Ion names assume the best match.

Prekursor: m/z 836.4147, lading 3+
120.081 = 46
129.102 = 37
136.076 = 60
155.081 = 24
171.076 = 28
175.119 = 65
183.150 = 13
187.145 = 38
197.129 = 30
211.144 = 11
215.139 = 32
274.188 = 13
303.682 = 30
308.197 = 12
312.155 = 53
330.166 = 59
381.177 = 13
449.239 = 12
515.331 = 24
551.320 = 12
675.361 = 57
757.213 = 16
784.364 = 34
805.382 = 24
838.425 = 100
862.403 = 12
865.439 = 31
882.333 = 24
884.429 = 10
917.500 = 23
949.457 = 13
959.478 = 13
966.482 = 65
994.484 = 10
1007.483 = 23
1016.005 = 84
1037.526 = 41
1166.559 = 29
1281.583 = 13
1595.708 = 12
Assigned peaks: 175.12 y1, 274.19 y2, 515.33 y4, 675.36 y5, 838.43 y6, 966.48 y7, 1037.53 y8, 1166.56 y9, 1281.58 y10, 1595.71 y13, 862.40 y14²⁺, 1016.01 y17²⁺, 215.14 b2, 330.17 b3, 949.46 y7-NH3, 1007.48 y17-NH3²⁺, 197.13 b2-H2O, 312.16 b3-H2O, 187.15 a2, 183.15 int PI-CO, 211.14 int PI, 308.20 int PPI, 551.32 int PPIKD, 120.08 immonium F, 136.08 immonium Y
ID: LTDFPPIKDQADEAQYC(+57.02)QLVR, probability 0.99
Mods: carbamidomethylation on C17; Monoisotopic mass: 2506.2162 Da; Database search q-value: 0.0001; From protein: Branched-chain alpha-ketoacid dehydrogenase kinase (BCKDK, O14874); Residues: 136-156; Taxon: Homo sapiens; Observed mass: 2506.222 Da

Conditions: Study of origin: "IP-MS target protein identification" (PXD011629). Sample conditions: material: SDS-PAGE gel band of immunoprecipitate; treatment: immunoprecipitation with monoclonal antibody; extract: antibody pull-down, in-gel digest. Enzymatic digestion was performed using trypsin. Ions fragmented via HCD.